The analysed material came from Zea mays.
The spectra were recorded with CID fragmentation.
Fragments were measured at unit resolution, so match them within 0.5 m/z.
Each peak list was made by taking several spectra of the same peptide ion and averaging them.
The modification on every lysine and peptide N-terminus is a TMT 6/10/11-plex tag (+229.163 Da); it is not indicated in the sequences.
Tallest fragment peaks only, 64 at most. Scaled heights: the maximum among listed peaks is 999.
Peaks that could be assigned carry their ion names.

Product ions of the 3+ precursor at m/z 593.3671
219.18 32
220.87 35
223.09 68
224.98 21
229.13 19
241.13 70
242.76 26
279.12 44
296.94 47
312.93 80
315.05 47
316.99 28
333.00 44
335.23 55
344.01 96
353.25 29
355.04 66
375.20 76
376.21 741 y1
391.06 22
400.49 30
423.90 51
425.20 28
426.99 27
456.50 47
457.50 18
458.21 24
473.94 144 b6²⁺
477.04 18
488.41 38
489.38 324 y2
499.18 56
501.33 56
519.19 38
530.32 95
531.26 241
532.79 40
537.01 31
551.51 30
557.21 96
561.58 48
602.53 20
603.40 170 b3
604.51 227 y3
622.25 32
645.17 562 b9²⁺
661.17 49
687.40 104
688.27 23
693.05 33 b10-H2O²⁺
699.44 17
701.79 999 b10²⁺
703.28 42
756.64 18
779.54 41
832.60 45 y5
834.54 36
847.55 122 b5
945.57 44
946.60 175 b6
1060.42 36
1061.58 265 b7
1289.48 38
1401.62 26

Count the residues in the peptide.
Residues: 11.

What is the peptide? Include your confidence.
* LIFPFVDLDIK [secure]

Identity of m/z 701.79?
m/z 701.79 corresponds to b10²⁺, i.e. the first 10 residues (LIFPFVDLDI), charge 2+.

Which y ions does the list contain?
y1, y2, y3 and y5.